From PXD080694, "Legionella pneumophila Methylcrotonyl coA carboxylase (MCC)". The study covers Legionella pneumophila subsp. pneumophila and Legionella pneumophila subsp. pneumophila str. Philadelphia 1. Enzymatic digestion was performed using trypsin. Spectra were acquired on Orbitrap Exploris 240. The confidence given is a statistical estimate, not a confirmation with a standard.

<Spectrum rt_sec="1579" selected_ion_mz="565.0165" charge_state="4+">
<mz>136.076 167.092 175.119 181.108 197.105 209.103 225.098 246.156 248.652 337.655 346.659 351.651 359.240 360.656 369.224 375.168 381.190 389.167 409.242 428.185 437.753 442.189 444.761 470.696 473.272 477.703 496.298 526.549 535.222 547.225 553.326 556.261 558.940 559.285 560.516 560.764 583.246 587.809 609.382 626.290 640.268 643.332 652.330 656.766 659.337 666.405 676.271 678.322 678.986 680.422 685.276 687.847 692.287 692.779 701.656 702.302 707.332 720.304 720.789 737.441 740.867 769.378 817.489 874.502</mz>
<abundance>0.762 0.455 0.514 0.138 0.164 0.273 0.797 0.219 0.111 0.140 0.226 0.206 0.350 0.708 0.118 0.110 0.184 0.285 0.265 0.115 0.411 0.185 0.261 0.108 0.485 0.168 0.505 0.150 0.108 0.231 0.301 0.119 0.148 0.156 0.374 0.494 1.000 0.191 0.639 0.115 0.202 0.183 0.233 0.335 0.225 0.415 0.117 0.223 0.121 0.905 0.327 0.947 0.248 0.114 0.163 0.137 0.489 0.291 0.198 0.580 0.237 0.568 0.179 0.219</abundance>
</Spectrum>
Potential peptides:
#1 HSGVSDHYAENDAH[Carbamidomethyl]ALHLAR (prob. 50%)
#2 HSGVSDHYAENDAHALH[Carbamidomethyl]LAR (prob. 10%)
#3 HSGVSDHYAEND[Carbamidomethyl]AHALHLAR (prob. 5%)
The doubt is over which residue is modified.
Explained peaks (first sequence): 175.119 = y_1; 246.156 = y_2; 359.240 = y_3; 496.298 = y_4; 248.652 = y_4 2+; 609.382 = y_5; 680.422 = y_6; 874.502 = y_7; 437.753 = y_7 2+; 473.272 = y_8 2+; 587.809 = y_10 2+; 652.330 = y_11 2+; 687.847 = y_12 2+; 769.378 = y_13 2+; 558.940 = y_14 3+; 626.290 = y_16 3+; 678.322 = y_18 3+; 707.332 = y_19 3+; 225.098 = b_2; 381.190 = b_4; 583.246 = b_6; 720.304 = b_7; 360.656 = b_7 2+; 442.189 = b_8 2+; 477.703 = b_9 2+; 656.766 = b_12 2+; 692.287 = b_13 2+; 526.549 = b_14 3+; 643.332 = y_11-H2O 2+; 702.302 = b_7-H2O; 351.651 = b_7-H2O 2+; 197.105 = a_2; 560.516 = precursor-H2O 4+; 560.764 = precursor-NH3 4+; 136.076 = imm. Y